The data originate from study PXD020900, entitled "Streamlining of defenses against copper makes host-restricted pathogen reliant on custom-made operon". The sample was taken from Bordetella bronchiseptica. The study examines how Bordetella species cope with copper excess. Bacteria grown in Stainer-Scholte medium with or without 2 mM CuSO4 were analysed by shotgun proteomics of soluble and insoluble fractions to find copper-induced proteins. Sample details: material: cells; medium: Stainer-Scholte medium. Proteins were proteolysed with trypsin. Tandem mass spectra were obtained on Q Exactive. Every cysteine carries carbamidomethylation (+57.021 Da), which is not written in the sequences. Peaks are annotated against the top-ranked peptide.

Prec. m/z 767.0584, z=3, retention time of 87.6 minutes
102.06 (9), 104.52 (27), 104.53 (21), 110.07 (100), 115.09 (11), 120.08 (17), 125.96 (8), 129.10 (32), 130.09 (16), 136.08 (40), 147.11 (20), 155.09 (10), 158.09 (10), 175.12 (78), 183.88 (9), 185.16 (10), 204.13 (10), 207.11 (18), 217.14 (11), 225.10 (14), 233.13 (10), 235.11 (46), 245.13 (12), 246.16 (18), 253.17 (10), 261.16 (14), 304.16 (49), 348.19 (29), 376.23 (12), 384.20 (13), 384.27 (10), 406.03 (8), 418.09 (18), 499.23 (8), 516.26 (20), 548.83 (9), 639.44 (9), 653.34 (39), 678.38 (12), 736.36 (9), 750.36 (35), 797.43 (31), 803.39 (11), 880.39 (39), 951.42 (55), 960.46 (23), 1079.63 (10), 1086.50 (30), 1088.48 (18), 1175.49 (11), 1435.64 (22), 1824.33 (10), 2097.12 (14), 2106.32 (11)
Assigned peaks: 175.12 = y1, 304.16 = y2, 880.39 = y7, 951.42 = y8, 1088.48 = y9, 1175.49 = y10, 1435.64 = y12, 376.23 = b6^2, 158.09 = y1-NH3, 253.17 = b2-NH3, 102.06 = Imm-E, 110.07 = Imm-H, 136.08 = Imm-Y
First choice: LRRPVEIPYSHASMQTEER, probability 90%
PTMs: none
Chemical formula: C98H159N31O31S
Intensity explained: 40%
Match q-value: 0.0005
Protein's organism: Bordetella bronchiseptica